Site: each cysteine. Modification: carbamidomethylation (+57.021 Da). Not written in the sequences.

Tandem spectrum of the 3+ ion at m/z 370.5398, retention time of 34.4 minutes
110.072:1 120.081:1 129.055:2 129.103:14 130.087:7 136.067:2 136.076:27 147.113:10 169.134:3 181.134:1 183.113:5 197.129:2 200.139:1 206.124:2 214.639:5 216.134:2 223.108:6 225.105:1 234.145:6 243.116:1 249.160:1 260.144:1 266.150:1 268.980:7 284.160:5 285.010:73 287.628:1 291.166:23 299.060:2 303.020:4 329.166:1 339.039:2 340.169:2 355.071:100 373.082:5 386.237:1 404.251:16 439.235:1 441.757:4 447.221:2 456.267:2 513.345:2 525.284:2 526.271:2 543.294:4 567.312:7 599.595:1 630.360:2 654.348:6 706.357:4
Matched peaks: 147.113: y1 | 234.145: y2 | 291.166: y3 | 404.251: y4 | 567.312: y5 | 284.160: y5^2+ | 654.348: y6 | 260.144: b2 | 456.267: b4 | 543.294: b5 | 706.357: b6 | 129.103: y1-H2O | 130.087: y1-NH3 | 216.134: y2-H2O | 386.237: y4-H2O | 243.116: b2-NH3 | 340.169: b3-NH3 | 439.235: b4-NH3 | 525.284: b5-H2O | 526.271: b5-NH3 | 447.221: internal-PVSY | 136.076: Y immonium
Candidate: KMPVSYLGSK (confident)
Chemical formula: C50H84N12O14S
Theoretical neutral mass: 1108.5951 Da
Matched intensity: 38%
Bond coverage: 7 of 9
Protein match: Coiled-coil domain-containing protein 8 (CCDC8, Q9H0W5)

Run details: This one is from Homo sapiens. Proteins were subjected to digestion with trypsin. Fragmentation = HCD.